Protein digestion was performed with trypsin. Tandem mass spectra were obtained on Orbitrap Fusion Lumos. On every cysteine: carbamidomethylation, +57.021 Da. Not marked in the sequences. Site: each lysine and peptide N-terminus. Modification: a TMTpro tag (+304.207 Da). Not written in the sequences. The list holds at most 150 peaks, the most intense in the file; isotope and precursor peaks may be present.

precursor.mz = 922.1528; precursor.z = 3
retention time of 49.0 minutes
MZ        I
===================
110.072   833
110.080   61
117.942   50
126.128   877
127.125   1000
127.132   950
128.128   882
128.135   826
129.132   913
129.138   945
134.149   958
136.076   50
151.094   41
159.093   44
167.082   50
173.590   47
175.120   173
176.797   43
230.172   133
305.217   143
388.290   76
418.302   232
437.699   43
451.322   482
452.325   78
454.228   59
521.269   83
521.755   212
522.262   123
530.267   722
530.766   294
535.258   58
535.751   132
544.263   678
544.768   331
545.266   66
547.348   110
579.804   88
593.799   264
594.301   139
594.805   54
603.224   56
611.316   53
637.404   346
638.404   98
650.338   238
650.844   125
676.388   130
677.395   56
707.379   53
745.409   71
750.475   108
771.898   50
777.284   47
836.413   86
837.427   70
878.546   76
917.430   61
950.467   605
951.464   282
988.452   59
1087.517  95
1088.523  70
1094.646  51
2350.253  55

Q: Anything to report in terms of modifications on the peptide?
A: No, there is none to report.

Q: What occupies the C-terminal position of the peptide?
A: The residue is lysine (K).

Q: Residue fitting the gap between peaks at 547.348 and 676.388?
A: The spacing of 129.040 matches glutamate (E), whose residue mass is 129.043.

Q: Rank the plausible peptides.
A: IEECNHVLIEETDQLWK (prob. 0.90)

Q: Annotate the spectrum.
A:
  451.322 y1
  637.404 y2
  750.475 y3
  878.546 y4
  418.302 b1
  547.348 b2
  676.388 b3
  836.413 b4
  950.467 b5
  1087.517 b6
  544.263 b6++
  593.799 b7++
  650.338 b8++
  535.258 b6-H2O++
  535.751 b6-NH3++
  110.072 imm(H)
  159.093 imm(W)
  305.217 intact tag
  126.128 reporter ion
  127.125 reporter ion
  127.132 reporter ion
  128.128 reporter ion
  128.135 reporter ion
  129.132 reporter ion
  129.138 reporter ion
  134.149 reporter ion
  452.325 y1 isotope
  544.768 b6++ isotope
  545.266 b6++ 2nd isotope
  594.301 b7++ isotope
  594.805 b7++ 2nd isotope
  638.404 y2 isotope
  650.844 b8++ isotope
  677.395 b3 isotope
  951.464 b5 isotope
  1088.523 b6 isotope

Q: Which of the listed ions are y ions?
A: y1, y2, y3 and y4.

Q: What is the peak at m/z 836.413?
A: At m/z 836.413: b4, corresponding to the first 4 residues (IEEC), charge 1+.

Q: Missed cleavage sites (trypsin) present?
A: None.

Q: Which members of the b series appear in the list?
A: b1, b2, b3, b4, b5, b6, b7 and b8.